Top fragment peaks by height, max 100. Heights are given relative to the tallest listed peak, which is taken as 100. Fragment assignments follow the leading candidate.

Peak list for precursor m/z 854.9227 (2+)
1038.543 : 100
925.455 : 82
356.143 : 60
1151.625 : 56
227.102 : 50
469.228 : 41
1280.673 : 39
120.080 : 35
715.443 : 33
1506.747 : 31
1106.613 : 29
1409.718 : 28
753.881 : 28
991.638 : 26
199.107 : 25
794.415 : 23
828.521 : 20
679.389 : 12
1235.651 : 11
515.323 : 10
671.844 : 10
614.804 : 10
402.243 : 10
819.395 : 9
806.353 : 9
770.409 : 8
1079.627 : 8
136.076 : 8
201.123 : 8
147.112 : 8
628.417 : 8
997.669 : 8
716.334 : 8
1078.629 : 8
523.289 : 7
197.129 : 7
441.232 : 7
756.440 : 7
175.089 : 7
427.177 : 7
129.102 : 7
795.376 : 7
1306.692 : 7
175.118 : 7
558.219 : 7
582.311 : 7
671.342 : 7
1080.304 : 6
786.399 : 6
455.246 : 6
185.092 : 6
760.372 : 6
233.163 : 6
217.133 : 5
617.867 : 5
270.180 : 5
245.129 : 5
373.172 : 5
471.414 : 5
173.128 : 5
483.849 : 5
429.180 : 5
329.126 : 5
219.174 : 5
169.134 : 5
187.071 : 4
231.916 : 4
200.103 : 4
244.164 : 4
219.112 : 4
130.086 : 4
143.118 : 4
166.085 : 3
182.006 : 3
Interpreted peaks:
1038.543  y(8)
925.455  y(7)
356.143  internal PEE
1151.625  y(9)
227.102  internal PE
469.228  internal PEEI
1280.673  y(10)
120.080  immonium F
1506.747  y(12)
1409.718  y(11)
753.881  y(12) 2+
199.107  internal PE-CO
794.415  y(6)
679.389  y(5)
523.289  y(4)
175.089  a(2)
427.177  internal APEE
558.219  b(5)
582.311  internal PEEII
245.129  internal IM
429.180  b(4)
166.085  y(1)
Proposed peptides:
1) MAPEEIIMDRPFLF (confidence 99%)
Error: -3.3 ppm
Cleavages seen: 10 of 13
From protein: Plasminogen activator inhibitor 1 (SERPINE1, P05121)
Protein positions: 370-383

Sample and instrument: The material is from Homo sapiens. Recorded for this sample: material: conditioned medium (secretome); treatment: hypoxia (1% oxygen); time: 24 h; medium: serum-free DMEM; method: SILAC (heavy R10/K8 and light R0/K0, mixed 1:1); silac mix: bone tropic light, parental heavy. The method of fragmentation was HCD.